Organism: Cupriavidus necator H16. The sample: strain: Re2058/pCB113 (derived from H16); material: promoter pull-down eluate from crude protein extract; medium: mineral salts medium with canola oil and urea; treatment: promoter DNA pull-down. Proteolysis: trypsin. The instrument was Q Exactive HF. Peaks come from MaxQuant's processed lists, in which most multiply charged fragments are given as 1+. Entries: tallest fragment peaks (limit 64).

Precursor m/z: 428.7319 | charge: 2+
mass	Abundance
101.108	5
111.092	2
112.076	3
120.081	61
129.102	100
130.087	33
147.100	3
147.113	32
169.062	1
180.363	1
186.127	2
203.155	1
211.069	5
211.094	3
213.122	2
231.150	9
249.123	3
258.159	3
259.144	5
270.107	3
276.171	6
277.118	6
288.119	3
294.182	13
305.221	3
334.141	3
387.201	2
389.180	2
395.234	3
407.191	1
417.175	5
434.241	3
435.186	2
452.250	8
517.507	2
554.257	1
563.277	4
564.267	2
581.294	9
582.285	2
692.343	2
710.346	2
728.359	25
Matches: {"KFEGTFK": "99%"}
PTMs: none
Chemical formula: C41H61N9O11
Monoisotopic mass: 855.4491 Da
Explained intensity: 87%
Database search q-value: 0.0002
Order not fixed by the main ion series: none
Ions assigned: y1 at 147.11, y2 at 294.18, y3 at 395.23, y4 at 452.25, y5 at 581.29, y6 at 728.36, b2 at 276.17, b5 at 563.28, b6 at 710.35, y1-H2O at 129.10, y1-NH3 at 130.09, y4-H2O at 434.24, y5-NH3 at 564.27, b2-H2O at 258.16, b2-NH3 at 259.14, b3-H2O at 387.20, b6-H2O at 692.34, a1 at 101.11, internal-TF at 249.12, internal-EGT-H2O at 270.11, internal-FE at 277.12, internal-EGT at 288.12, internal-FEG at 334.14, internal-FEGT at 435.19, Imm-F at 120.08